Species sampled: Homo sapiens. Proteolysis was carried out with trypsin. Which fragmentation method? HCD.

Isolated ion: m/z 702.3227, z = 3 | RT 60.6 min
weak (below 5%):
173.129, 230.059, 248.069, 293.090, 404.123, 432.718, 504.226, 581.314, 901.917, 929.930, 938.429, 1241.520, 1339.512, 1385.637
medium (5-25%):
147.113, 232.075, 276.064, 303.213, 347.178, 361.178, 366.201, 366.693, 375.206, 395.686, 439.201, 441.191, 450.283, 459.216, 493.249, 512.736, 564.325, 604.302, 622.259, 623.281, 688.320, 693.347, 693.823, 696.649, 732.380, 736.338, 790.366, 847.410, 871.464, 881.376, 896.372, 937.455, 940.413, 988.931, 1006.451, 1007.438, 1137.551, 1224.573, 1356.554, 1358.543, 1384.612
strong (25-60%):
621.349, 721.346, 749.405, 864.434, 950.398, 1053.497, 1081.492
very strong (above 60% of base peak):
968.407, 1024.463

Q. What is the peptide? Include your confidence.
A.
* (carb)-GMARYVC(cam)SIC(cam)DQGNFRK (99%)

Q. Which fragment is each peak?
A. {"147.113": "y1", "303.213": "y2", "450.283": "y3", "564.325": "y4", "621.349": "y5", "749.405": "y6", "375.206": "y6++", "864.434": "y7", "432.718": "y7++", "1024.463": "y8", "512.736": "y8++", "1137.551": "y9", "1224.573": "y10", "1384.612": "y11", "901.917": "y14++", "937.455": "y15++", "232.075": "b2", "459.216": "b4", "721.346": "b6", "361.178": "b6++", "881.376": "b7", "441.191": "b7++", "968.407": "b8", "1081.492": "b9", "1241.520": "b10", "1356.554": "b11", "732.380": "y6-NH3", "366.693": "y6-NH3++", "847.410": "y7-NH3", "1006.451": "y8-H2O", "1007.438": "y8-NH3", "504.226": "y8-NH3++", "950.398": "b8-H2O", "1339.512": "b11-NH3", "693.347": "a6", "940.413": "a8", "1053.497": "a9", "696.649": "prec-NH3+++", "230.059": "internal C(cam)S-H2O", "248.069": "internal C(cam)S", "276.064": "internal C(cam)D", "404.123": "internal C(cam)DQ"}